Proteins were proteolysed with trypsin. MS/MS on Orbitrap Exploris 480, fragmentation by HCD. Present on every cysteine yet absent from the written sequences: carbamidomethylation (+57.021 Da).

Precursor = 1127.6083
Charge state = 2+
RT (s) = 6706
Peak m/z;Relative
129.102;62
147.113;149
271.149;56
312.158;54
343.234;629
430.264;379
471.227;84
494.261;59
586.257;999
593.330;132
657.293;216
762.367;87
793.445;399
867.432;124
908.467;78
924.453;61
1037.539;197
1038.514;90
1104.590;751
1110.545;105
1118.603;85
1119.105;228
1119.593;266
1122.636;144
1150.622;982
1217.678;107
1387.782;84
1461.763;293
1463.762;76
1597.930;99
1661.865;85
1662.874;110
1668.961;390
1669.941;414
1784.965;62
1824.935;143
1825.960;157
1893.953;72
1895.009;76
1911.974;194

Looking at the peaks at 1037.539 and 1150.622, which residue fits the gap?
The distance between the peaks is 113.083, which fits the residue mass of leucine or isoleucine (L/I), 113.084.

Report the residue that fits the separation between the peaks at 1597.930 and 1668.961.
The gap amounts to 71.031; the matching residue is alanine (A) at residue mass 71.037.

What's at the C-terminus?
Lysine, K.

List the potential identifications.
#1 NRAEDAPIGLIPVDSLYSPVK: 99%

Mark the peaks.
y1-H2O (129.102), y1 (147.113), b2 (271.149), int(PVD) (312.158), y3 (343.234), y4 (430.264), b4 (471.227), b5 (586.257), y5 (593.330), b6 (657.293), y7 (793.445), b8 (867.432), y8 (908.467), b9 (924.453), b10 (1037.539), y10 (1104.590), p-H2O^2+ (1118.603), p-NH3^2+ (1119.105), b11 (1150.622), y11 (1217.678), y13 (1387.782), b14 (1461.763), y15 (1597.930), b16 (1661.865), b16 isotope (1662.874), y16 (1668.961), b17 (1824.935), b18-H2O (1893.953), y18-H2O (1895.009), b18 (1911.974)

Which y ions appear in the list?
y1, y3, y4, y5, y7, y8, y10, y11, y13, y15 and y16.

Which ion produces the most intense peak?
The identity of the m/z 586.257 peak is b5: the first 5 residues (NRAED), charge 1+.

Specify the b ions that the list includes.
b2, b4, b5, b6, b8, b9, b10, b11, b14, b16, b17 and b18.

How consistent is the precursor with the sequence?
A theoretical m/z of 1127.6075 puts the error at +0.7 ppm.